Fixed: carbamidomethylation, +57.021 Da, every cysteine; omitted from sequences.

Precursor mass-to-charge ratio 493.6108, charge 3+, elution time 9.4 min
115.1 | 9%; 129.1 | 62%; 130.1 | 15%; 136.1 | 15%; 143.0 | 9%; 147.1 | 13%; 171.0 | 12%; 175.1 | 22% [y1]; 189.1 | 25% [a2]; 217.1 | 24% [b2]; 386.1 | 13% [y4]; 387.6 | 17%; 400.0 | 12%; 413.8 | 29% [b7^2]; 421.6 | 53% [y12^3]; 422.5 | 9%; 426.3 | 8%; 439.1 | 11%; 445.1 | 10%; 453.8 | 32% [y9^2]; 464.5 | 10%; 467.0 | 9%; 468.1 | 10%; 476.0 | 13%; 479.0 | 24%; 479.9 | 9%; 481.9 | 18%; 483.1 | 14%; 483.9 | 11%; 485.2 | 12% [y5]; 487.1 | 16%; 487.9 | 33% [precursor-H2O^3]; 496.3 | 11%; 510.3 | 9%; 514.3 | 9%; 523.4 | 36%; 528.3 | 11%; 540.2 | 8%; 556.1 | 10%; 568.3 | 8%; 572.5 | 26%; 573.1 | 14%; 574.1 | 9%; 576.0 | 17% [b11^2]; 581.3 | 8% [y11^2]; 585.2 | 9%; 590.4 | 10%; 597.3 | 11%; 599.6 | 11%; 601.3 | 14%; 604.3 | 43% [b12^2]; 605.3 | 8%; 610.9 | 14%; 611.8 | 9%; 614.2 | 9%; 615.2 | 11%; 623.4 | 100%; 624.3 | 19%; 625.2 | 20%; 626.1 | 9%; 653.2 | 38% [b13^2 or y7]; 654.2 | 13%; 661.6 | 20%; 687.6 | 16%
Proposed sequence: SETVRPRPAVGGPR
Reliability: 99%
Next best: -
Modifications: none | Formula: C62H107N23O19 | Mass error: -0.5 ppm | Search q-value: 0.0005 | Order taken from the database: S1-E2, V4-R5, P6-R7, P8-A9

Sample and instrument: Organisms in this study: Drosophila melanogaster and Homo sapiens. Conditions of this sample: strain: S2. Cleaved with trypsin. Recorded on Orbitrap Fusion. Fragment m/z values are accurate only to about 0.5.